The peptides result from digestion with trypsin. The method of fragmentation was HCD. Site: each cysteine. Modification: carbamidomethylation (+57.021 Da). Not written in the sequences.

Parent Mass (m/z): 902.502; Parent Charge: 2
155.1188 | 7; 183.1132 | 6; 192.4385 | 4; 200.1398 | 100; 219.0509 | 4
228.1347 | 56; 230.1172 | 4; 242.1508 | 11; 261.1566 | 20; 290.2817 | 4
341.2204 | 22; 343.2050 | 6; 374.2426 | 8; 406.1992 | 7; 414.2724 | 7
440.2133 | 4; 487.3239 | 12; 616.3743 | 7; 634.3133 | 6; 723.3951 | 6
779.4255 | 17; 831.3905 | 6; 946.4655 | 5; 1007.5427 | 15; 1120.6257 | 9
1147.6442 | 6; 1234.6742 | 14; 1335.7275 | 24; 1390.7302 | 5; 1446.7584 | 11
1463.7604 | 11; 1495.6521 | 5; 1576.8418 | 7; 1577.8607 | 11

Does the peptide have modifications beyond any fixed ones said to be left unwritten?
The answer is no.

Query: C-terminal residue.
It is lysine (K).

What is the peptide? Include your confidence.
NILQTNIDIYELINK, 0.99

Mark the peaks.
261.1566  y2
374.2426  y3
487.3239  y4
616.3743  y5
779.4255  y6
1007.5427  y8
1120.6257  y9
1234.6742  y10
1335.7275  y11
1463.7604  y12
1576.8418  y13
228.1347  b2
341.2204  b3
1446.7584  y12-NH3
723.3951  y12-H2O++
200.1398  a2
242.1508  internal LQ
406.1992  internal IYE